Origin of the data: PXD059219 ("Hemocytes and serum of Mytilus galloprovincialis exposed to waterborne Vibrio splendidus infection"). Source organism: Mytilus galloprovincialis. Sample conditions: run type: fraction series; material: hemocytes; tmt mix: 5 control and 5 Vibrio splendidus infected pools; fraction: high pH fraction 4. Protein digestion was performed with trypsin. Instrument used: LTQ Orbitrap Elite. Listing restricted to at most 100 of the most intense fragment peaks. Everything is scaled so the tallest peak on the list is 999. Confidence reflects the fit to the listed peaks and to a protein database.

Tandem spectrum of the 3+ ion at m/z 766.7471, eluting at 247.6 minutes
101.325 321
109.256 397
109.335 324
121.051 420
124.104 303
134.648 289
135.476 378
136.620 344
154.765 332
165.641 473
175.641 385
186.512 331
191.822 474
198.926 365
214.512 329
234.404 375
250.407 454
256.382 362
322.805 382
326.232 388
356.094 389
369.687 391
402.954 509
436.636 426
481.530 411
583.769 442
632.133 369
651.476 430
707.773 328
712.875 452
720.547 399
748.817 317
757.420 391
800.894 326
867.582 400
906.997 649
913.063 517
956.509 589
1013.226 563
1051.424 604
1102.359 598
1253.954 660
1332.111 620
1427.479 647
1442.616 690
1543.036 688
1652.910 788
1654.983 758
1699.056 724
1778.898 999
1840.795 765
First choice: unassigned
Observed mass: 2297.219 Da